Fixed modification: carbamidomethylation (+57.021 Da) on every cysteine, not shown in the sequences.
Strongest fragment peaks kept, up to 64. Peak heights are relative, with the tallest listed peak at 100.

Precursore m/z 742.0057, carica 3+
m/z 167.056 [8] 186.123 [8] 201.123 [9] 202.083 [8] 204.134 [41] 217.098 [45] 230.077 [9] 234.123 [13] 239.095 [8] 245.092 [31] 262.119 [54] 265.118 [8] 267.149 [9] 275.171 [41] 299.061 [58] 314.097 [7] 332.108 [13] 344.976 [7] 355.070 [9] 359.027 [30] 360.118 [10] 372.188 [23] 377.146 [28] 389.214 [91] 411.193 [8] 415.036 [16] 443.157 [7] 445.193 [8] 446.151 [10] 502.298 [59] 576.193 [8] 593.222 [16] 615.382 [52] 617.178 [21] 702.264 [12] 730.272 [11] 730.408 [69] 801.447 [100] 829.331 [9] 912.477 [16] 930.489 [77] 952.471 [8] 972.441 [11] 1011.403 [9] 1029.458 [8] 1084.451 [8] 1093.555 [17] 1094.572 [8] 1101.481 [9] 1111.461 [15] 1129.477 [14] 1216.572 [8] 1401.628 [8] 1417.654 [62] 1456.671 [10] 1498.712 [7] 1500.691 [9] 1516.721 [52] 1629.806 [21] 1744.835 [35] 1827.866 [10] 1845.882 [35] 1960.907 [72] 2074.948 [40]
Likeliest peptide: FNDTDIVSNTYEADLINAGK, carrying an aluminium ion in place of three protons (+23.958 Da) at an undetermined site
Assignment confidence: 0.90
From protein: PKD domain containing protein (Fjoh_1123, A5FKW5); Observed mass: 2222.995 Da
Matched peaks:
y2 +GK: 204.134
y3 +A: 275.171
y4 +N: 389.214
y5 +I: 502.298
y6 +L: 615.382
y7 +D: 730.408
y8 +A: 801.447
y9 +E: 930.489
y10 +Y: 1093.555
b2 +FN: 262.119
b3 +D: 377.146
b5 +TD(al): 617.178
b7 +IV: 829.331
y2-H2O: 186.123
y4-NH3: 372.188
y9-H2O: 912.477
b2-NH3: 245.092
b3-NH3: 360.118
a2: 234.123
internal-SN: 202.083
internal-ND: 230.077
internal-TY: 265.118

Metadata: The origin of the sample is Flavobacterium johnsoniae. Sample conditions: strain: CJ1827 (streptomycin-resistant derivative of ATCC 17061); material: cell lysate; medium: Casitone Yeast Extract (CYE); extract: anti-GFP co-immunoprecipitation after DSSO cross-linking. Peptides were generated by digestion with trypsin. Measured on Q Exactive Plus. These are deconvoluted peaks, so an ion of higher charge, the precursor included, can appear at its 1+ m/z.